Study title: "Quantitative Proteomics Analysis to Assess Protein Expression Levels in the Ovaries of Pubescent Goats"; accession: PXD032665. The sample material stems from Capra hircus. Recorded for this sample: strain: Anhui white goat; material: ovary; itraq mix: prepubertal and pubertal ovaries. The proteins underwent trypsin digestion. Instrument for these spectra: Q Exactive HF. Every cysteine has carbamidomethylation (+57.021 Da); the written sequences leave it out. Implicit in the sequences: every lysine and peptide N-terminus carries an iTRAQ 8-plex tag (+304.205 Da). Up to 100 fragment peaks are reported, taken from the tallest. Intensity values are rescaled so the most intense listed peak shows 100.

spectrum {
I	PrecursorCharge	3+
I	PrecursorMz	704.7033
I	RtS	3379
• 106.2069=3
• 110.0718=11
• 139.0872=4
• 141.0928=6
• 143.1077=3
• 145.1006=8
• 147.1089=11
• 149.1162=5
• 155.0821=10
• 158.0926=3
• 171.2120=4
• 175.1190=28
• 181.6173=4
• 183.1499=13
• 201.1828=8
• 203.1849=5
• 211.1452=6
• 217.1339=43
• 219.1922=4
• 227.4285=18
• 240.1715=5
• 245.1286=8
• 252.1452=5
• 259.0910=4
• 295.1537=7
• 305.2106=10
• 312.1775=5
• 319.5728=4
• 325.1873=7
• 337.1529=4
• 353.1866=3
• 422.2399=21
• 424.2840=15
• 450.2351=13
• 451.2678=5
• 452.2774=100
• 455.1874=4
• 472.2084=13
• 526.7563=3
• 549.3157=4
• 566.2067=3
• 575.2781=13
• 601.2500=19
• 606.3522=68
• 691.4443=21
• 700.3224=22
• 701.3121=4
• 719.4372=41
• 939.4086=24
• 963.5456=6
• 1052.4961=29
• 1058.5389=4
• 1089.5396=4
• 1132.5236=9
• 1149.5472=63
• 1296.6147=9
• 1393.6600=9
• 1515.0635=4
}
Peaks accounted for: immonium H at 110.0718, internal PG at 155.0821, y1-17 at 158.0926, y1 at 175.1190, internal IP-28 at 183.1499, internal IP at 211.1452, internal PF-28 at 217.1339, internal PF at 245.1286, y2-17 at 295.1537, intact tag at 305.2106, y2 at 312.1775, a1 at 424.2840, internal PLD(-h2o)AA at 450.2351, b1 at 452.2774, y3-17 at 455.1874, y3 at 472.2084, y9^2 at 526.7563, y10^2 at 575.2781, y4 at 601.2500, b3 at 606.3522, a4 at 691.4443, y5 at 700.3224, b4 at 719.4372, y8 at 939.4086, b6 at 963.5456, y9 at 1052.4961, y10-17 at 1132.5236, y10 at 1149.5472, y11 at 1296.6147, y12 at 1393.6600
Best candidate: FPGIPFPLD(-h2o)AAVECHR
Match confidence: 0.85
Next best: none of these [0.15]
PTMs: dehydration on D9 | Share of listed intensity explained: 79% | Bond coverage: 12 of 15 | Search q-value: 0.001